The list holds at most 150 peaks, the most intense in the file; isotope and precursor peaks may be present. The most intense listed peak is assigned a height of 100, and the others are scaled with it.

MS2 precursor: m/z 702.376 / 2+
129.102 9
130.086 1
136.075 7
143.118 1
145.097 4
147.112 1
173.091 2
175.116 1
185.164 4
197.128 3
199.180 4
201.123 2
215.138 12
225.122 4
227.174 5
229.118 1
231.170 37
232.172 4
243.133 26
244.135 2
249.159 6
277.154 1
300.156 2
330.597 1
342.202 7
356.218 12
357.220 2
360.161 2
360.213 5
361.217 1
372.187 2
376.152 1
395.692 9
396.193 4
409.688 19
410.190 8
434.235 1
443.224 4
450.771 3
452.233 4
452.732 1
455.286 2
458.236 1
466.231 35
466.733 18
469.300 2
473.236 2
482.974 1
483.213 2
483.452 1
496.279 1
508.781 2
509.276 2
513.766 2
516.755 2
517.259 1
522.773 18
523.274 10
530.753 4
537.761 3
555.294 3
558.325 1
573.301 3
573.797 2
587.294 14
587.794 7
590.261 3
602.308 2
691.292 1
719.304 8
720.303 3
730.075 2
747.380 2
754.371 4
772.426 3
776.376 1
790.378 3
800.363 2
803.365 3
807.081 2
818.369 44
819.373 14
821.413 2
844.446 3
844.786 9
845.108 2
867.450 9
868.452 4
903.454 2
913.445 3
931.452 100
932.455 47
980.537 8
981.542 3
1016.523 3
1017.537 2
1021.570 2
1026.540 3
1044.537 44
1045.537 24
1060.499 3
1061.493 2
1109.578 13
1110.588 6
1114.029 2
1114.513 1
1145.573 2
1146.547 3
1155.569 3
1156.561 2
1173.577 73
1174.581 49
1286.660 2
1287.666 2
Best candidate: KGDAAM[Oxidation]EVLIELV
Confidence in the match: 0.99
Runners-up: none in contention
Modified residues: oxidation on M6
Theoretical neutral mass: 1402.7378 Da
Explained intensity: 82%
Backbone bonds with an ion: 9 of 12
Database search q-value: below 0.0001
Residues whose order the peaks leave open: K1-A4
Labelled peaks: 231.170 -> y2 | 360.213 -> y3 | 372.187 -> b4 | 443.224 -> b5 | 590.261 -> b6 | 719.304 -> b7 | 818.369 -> b8 | 409.688 -> b8²⁺ | 931.452 -> b9 | 466.231 -> b9²⁺ | 1044.537 -> b10 | 522.773 -> b10²⁺ | 1173.577 -> b11 | 587.294 -> b11²⁺ | 1286.660 -> b12 | 342.202 -> y3-H2O | 455.286 -> y4-H2O | 754.371 -> b8-CH4SO | 800.363 -> b8-H2O | 867.450 -> b9-CH4SO | 913.445 -> b9-H2O | 980.537 -> b10-CH4SO | 513.766 -> b10-H2O²⁺ | 1109.578 -> b11-CH4SO | 1155.569 -> b11-H2O | 790.378 -> a8 | 903.454 -> a9 | 199.180 -> int LI-CO | 201.123 -> int EV-CO | 215.138 -> int IE-CO | 225.122 -> int IE-H2O | 227.174 -> int LI | 229.118 -> int EV | 243.133 -> int IE | 356.218 -> int LIE | 376.152 -> int M[Oxidation]EV | 469.300 -> int LIEL | 232.172 -> y2 isotope | 244.135 -> int IE isotope | 357.220 -> int LIE isotope | 361.217 -> y3 isotope | 410.190 -> b8²⁺ isotope | 466.733 -> b9²⁺ isotope | 523.274 -> b10²⁺ isotope | 587.794 -> b11²⁺ isotope | 720.303 -> b7 isotope | 819.373 -> b8 isotope | 868.452 -> b9-CH4SO isotope | 932.455 -> b9 isotope | 981.542 -> b10-CH4SO isotope | 1045.537 -> b10 isotope | 1110.588 -> b11-CH4SO isotope | 1174.581 -> b11 isotope | 1287.666 -> b12 isotope

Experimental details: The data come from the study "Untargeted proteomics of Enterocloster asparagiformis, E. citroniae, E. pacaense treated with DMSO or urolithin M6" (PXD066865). Conditions of this sample: material: cell lysate; treatment: vehicle (DMSO); time: 4 h. The peptides come from proteins digested with trypsin. Spectra from Orbitrap Fusion.